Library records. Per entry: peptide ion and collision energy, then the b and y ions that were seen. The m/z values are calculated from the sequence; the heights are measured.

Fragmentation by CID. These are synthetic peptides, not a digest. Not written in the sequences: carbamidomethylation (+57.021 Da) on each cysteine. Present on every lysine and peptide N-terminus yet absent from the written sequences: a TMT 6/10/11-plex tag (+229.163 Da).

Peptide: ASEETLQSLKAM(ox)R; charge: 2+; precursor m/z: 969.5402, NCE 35
517.282;667 "b3"
646.325;1000 "b4"
747.372;333 "b5"
750.449;667 "y4"
773.448;333 "b10++"
860.456;1000 "b6"
863.533;333 "y5"
882.484;667 "b12++"
988.515;667 "b7"
1075.547;333 "b8"
1078.624;333 "y7"
1188.631;333 "b9"
1191.708;667 "y8"
1292.756;333 "y9"
1421.798;667 "y10"
1545.889;333 "b10"
1637.873;667 "y12"
1763.961;333 "b12"

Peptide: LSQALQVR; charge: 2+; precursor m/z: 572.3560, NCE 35
175.119;160 "y1"
258.169;20 "y4++"
274.187;30 "y2"
343.254;350 "b1"
357.716;20 "y6++"
402.246;100 "y3"
430.286;120 "b2"
515.330;80 "y4"
558.345;270 "b3"
586.367;120 "y5"
629.382;730 "b4"
714.426;180 "y6"
742.466;590 "b5"
801.458;1000 "y7"
870.525;690 "b6"
969.593;420 "b7"

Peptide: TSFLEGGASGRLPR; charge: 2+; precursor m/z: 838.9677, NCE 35
272.172;60 "y2"
331.218;40 "b1"
385.256;70 "y3"
418.250;70 "b2"
435.749;20 "y9++"
541.357;10 "y4"
565.318;110 "b3"
598.378;40 "y5"
630.346;30 "y12++"
646.843;140 "b11++"
673.862;60 "y13++"
678.402;150 "b4"
685.410;40 "y6"
703.385;80 "b12++"
751.912;200 "b13++"
756.448;20 "y7"
807.445;1000 "b5"
813.469;50 "y8"
864.466;50 "b6"
870.490;490 "y9"
921.488;40 "b7"
992.525;90 "b8"
999.533;50 "y10"
1079.557;50 "b9"
1112.617;40 "y11"
1136.578;10 "b10"
1259.686;20 "y12"
1292.680;90 "b11"
1346.718;30 "y13"
1405.764;70 "b12"
1502.816;80 "b13"

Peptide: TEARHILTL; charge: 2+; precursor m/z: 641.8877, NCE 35
233.150;44 "y2"
331.218;89 "b1"
344.203;67 "b4++"
346.234;67 "y3"
412.732;200 "b5++"
459.318;67 "y4"
460.260;444 "b2"
469.274;578 "b6++"
476.782;44 "y8++"
525.817;755 "b7++"
531.298;67 "b3"
576.340;1000 "b8++"
596.377;200 "y5"
687.399;200 "b4"
752.478;44 "y6"
823.515;533 "y7"
824.458;267 "b5"
937.542;44 "b6"
952.557;133 "y8"
1050.626;44 "b7"

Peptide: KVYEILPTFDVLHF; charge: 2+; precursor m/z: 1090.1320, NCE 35
303.145;10 "y2"
416.229;40 "y3"
515.298;40 "y4"
587.428;110 "b1"
630.325;30 "y5"
651.415;20 "b7++"
686.497;90 "b2"
701.939;90 "b8++"
775.473;60 "b9++"
777.393;30 "y6"
832.987;1000 "b10++"
849.560;70 "b3"
878.441;20 "y7"
882.521;980 "b11++"
939.063;800 "b12++"
975.493;250 "y8"
978.602;270 "b4"
1007.593;780 "b13++"
1091.687;90 "b5"
1201.662;30 "y10"
1204.771;780 "b6"
1301.823;20 "b7"
1330.704;20 "y11"
1402.871;40 "b8"
1493.767;20 "y12"
1549.939;30 "b9"
1592.836;30 "y13"
1664.966;130 "b10"
1764.035;130 "b11"
1877.119;250 "b12"

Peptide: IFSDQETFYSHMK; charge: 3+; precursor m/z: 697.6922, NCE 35
322.691;220 "y3++"
343.254;160 "b1"
366.207;140 "y4++"
376.276;720 "y1"
447.739;140 "y5++"
490.323;160 "b2"
507.316;1000 "y2"
521.273;140 "y6++"
571.797;180 "y7++"
577.355;180 "b3"
636.318;100 "y8++"
644.375;600 "y3"
731.407;640 "y4"
757.861;60 "y10++"
792.880;300 "b11++"
801.377;120 "y11++"
820.440;200 "b5"
858.400;400 "b12++"
874.911;280 "y12++"
894.471;400 "y5"
949.483;300 "b6"
1041.539;100 "y6"
1050.531;280 "b7"
1142.587;40 "y7"
1197.599;200 "b8"
1360.662;120 "b9"
1447.694;120 "b10"

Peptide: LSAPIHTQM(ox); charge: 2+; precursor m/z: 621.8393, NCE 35
294.112;70 "y2"
343.254;70 "b1"
371.681;10 "y6++"
395.159;130 "y3"
407.200;20 "y7++"
424.763;230 "b6++"
430.286;50 "b2"
450.716;20 "y8++"
475.287;300 "b7++"
501.323;240 "b3"
532.218;250 "y4"
539.316;1000 "b8++"
598.376;70 "b4"
645.302;20 "y5"
711.460;570 "b5"
742.355;120 "y6"
813.392;20 "y7"
848.519;500 "b6"
900.424;70 "y8"
949.567;250 "b7"
1077.625;40 "b8"

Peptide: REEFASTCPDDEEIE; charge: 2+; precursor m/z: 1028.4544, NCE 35
386.271;30 "b1"
515.314;30 "b2"
525.775;10 "b7++"
605.790;30 "b8++"
634.257;10 "y5"
644.357;80 "b3"
654.316;10 "b9++"
711.830;460 "b10++"
769.343;1000 "b11++"
791.425;50 "b4"
833.864;290 "b12++"
846.336;130 "y7"
862.462;110 "b5"
898.386;770 "b13++"
949.494;50 "b6"
954.928;320 "b14++"
1006.367;160 "y8"
1050.542;30 "b7"
1194.447;20 "y10"
1210.572;60 "b8"
1412.552;10 "y12"
1422.652;30 "b10"
1537.679;40 "b11"
1795.764;10 "b13"

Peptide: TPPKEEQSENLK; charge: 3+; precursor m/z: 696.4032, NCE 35
331.218;100 "b1"
376.276;50 "y1"
489.360;40 "y2"
506.316;50 "b5++"
570.837;80 "b6++"
603.403;70 "y3"
634.866;80 "b7++"
678.382;100 "b8++"
732.445;30 "y4"
742.904;50 "b9++"
781.943;30 "y9++"
799.925;110 "b10++"
819.477;70 "y5"
830.470;70 "y10++"
856.467;60 "b11++"
878.996;1000 "y11++"
947.536;90 "y6"
1076.578;30 "y7"